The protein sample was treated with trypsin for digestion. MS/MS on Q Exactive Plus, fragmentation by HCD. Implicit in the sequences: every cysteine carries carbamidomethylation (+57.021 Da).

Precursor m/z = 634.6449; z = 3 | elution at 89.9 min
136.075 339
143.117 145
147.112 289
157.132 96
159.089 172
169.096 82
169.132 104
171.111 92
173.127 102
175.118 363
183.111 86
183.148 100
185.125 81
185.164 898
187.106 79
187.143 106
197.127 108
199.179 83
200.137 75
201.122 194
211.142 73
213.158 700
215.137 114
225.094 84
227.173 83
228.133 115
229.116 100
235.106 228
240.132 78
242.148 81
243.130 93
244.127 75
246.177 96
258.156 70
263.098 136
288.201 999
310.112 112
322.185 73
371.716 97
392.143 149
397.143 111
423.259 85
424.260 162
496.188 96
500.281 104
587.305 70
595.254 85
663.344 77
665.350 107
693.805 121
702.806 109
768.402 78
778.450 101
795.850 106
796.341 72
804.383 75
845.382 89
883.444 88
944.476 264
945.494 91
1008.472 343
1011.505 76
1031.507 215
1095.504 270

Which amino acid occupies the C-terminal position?
Residue: arginine (R).

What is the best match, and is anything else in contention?
LVVWGN(deam)HSPTM(ox)YPDIR
Estimated probability: 90%

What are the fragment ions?
Y immonium at 136.075, W immonium at 159.089, y1 at 175.118, a2 at 185.164, internal DI-CO at 201.122, b2 at 213.158, internal HS at 225.094, internal DI at 229.116, y2 at 288.201, internal GN(deam)H at 310.112, internal GN(deam)HS at 397.143, internal WGN(deam)H at 496.188, y4 at 500.281, y5 at 663.344, y12-H2O^2 at 693.805, y12^2 at 702.806, y13^2 at 795.850, y14^2 at 845.382, y8-CH4SO at 944.476, y8 at 1008.472, y9-CH4SO at 1031.507, y9 at 1095.504

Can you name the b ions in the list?
b2.

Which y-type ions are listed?
y1, y2, y4, y5, y8, y9, y12, y13 and y14.